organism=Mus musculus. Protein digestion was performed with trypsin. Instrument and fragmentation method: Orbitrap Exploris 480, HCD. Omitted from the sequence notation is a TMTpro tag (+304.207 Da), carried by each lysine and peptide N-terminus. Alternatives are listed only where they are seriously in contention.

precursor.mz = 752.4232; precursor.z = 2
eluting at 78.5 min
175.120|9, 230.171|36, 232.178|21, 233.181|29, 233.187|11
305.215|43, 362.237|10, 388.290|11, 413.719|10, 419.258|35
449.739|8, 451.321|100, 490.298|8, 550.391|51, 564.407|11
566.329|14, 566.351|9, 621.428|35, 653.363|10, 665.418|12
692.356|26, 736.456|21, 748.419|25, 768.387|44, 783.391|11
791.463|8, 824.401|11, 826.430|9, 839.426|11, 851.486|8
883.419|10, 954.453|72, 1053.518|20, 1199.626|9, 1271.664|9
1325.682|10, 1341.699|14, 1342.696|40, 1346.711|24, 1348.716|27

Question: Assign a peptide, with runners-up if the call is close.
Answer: GGFSDADVK, probability 0.99

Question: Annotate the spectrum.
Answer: 451.321 y1, 550.391 y2, 665.418 y3, 736.456 y4, 851.486 y5, 362.237 b1, 419.258 b2, 566.329 b3, 653.363 b4, 768.387 b5, 839.426 b6, 954.453 b7, 1053.518 b8, 305.215 cleaved tag

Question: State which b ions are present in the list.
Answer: b1, b2, b3, b4, b5, b6, b7 and b8.

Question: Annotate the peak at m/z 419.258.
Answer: At m/z 419.258 the ion is b2, which denotes the first 2 residues (GG), charge 1+.

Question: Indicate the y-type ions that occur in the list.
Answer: y1, y2, y3, y4 and y5.